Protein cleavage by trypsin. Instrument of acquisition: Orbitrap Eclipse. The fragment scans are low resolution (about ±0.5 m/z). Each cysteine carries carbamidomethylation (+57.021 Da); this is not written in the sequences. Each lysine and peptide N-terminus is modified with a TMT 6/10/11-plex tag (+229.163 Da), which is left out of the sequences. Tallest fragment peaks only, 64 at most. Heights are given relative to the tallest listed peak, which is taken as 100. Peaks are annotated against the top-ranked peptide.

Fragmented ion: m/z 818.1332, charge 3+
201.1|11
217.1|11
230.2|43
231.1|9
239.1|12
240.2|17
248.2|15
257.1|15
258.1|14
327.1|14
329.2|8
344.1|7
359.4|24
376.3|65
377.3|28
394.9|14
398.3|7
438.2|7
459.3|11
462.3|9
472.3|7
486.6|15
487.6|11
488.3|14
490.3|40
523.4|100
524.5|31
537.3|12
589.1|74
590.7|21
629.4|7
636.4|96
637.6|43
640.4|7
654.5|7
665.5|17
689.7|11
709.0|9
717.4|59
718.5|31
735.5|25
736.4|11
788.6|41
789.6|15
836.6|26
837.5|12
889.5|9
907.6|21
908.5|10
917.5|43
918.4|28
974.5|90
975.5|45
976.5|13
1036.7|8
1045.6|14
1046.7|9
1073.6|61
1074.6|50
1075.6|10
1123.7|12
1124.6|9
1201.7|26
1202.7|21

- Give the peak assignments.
  y2: 523.4
y3: 636.4
b7: 974.5
y1: 376.3
b8: 1073.6
b4: 717.4
b8 iso1: 1074.6
b7 iso1: 975.5
y3 iso1: 637.6
b6: 917.5
b5: 788.6
b2: 490.3
y2 iso1: 524.5
b4 iso1: 718.5
b6 iso1: 918.4
y5: 836.6
b9: 1201.7
y4: 735.5
y6: 907.6
b9 iso1: 1202.7
b10++: 665.5
b5 iso1: 789.6
a8: 1045.6
b5++: 394.9
y5 iso1: 837.5
y8: 1123.7
y4 iso1: 736.4
y6 iso1: 908.5
y8 iso1: 1124.6
a2: 462.3
b11++: 709.0
a6 or y6-H2O: 889.5
y7: 1036.7
b2-H2O: 472.3

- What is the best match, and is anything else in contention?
  FLVQAEGVQQSEATVLFK, 99%